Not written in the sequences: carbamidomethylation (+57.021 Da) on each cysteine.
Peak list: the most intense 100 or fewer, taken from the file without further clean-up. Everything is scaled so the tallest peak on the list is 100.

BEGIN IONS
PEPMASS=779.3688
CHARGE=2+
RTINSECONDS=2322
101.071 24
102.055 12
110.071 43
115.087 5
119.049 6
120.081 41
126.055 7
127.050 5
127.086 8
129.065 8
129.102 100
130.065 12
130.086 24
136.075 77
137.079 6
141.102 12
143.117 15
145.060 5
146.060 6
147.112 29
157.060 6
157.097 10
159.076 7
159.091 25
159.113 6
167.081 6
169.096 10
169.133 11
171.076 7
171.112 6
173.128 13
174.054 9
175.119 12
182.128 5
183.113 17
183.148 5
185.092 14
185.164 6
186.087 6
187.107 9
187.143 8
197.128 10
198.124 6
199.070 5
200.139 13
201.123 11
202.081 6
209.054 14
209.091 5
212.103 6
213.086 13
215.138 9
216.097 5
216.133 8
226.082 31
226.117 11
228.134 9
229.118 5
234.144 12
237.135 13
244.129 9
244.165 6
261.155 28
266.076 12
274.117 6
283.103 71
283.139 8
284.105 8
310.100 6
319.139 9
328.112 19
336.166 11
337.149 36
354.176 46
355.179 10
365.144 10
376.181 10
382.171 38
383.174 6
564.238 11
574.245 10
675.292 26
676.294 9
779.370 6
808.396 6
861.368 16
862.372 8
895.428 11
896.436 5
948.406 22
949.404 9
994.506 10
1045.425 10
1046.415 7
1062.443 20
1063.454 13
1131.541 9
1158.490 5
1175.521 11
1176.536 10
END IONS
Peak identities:
147.112	y1 +K
261.155	y2 +N
376.181	y3 +D
808.396	y6 +WFV
895.428	y7 +S
213.086	b2 +DP
328.112	b3 +D
564.238	b5 +VH
129.102	y1-18
130.086	y1-17
244.129	y2-17
310.100	b3-18
185.092	a2
779.370	precursor(2+)
110.071	immonium H
120.081	immonium F
159.091	immonium W
896.436	y7 M+1
Candidate: DPDVHVSWFVDNK
Estimated confidence: confident
Not ruled out: none
Elemental formula: C71H100N18O22
Monoisotopic mass: 1556.7260 Da
Explained intensity: 28%
Bond coverage: 8 of 12
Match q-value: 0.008
Precursor neutral mass: 1556.723 Da
Cleavage: one end was not made by the enzyme
Residues whose order the peaks leave open: D1-P2, V4-H5, W8-V10

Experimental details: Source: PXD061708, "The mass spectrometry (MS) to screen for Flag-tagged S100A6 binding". Species of origin: Homo sapiens. Digested with trypsin. The instrument in this experiment was Q Exactive; ions were fragmented by HCD.